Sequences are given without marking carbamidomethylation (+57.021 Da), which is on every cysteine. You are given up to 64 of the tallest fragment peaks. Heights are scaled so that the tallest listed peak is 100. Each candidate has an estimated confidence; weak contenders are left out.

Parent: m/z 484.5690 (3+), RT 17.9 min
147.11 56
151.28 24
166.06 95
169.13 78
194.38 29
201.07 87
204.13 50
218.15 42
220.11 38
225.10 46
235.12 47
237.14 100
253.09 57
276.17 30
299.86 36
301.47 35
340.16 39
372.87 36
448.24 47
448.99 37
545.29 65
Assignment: VHM(ox)LTGDHPETAK
How sure: good
Next best: nothing close
Mods: oxidation on M3
Elemental formula: C61H98N18O21S
Calculated monoisotopic mass: 1450.6875 Da
Matched intensity: 29%
Cleavages seen: 5 of 12
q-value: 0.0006
Precursor neutral mass: 1450.685 Da
Order not shown by the fragments: V1-H2, M3-H8, E10-T11
Matched peaks:
y1+ 147.11
y2+ 218.15
y4+ 448.24
y5+ 545.29
b2+ 237.14

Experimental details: The sample material stems from Madurella mycetomatis. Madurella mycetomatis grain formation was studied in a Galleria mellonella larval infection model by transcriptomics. Experimental condition: strain: MM55; material: mycelia; treatment: iron limitation; time: 7 days; medium: iron-deplete yeast nitrogen base with glucose and glutamine, pH 6.5; extract: SDS lysate, FASP tryptic digest. The enzyme used for digestion was trypsin. How were the spectra acquired? On Q Exactive, using HCD.